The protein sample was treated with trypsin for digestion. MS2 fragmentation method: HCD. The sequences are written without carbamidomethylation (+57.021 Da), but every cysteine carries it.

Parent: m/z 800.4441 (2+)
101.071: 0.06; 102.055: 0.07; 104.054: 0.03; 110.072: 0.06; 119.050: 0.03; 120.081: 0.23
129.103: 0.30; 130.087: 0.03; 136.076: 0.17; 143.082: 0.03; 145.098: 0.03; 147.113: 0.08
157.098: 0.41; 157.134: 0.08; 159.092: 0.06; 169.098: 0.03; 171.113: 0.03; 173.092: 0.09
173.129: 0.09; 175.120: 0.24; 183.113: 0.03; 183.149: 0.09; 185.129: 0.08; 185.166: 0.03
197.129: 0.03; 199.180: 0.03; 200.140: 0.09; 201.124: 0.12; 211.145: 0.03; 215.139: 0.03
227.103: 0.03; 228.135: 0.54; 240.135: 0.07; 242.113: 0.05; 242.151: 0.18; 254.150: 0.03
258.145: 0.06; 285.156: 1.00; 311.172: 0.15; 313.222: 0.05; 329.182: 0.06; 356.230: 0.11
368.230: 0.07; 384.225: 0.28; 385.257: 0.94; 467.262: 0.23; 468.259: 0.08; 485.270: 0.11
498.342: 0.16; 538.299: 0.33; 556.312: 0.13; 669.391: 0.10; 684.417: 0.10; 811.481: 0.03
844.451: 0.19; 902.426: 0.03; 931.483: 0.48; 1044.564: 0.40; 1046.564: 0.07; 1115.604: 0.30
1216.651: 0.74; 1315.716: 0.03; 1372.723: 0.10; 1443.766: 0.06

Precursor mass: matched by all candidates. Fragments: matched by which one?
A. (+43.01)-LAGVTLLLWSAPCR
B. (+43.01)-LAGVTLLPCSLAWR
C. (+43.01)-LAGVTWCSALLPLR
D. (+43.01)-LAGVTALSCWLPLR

Choose D, (+43.01)-LAGVTALSCWLPLR. Looking at matched b and y ions, we get 11 for A, 11 for B, 13 for C and 19 for D.

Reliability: 0.99
Fragment annotation: a1 129.103; int. TA-CO 145.098; b1 157.098; int. AL-CO 157.134; W immonium 159.092; int. TA 173.092; int. VT-CO 173.129; y1 175.120; int. VT-H2O 183.113; int. LP-CO 183.149; int. AL 185.129; a2 200.140; int. VT 201.124; int. LP 211.145; b2 228.135; int. GVT-H2O 240.135; int. GVT 258.145; b3 285.156; int. AGVT 329.182; a4 356.230; y3-NH3 368.230; b4 384.225; y3 385.257; b5-H2O 467.262; b5 485.270; y4 498.342; b6-H2O 538.299; b6 556.312; b7 669.391; y5 684.417; y6 844.451; y7 931.483; y8 1044.564; y9 1115.604; y10 1216.651; y11 1315.716; y12 1372.723; y13 1443.766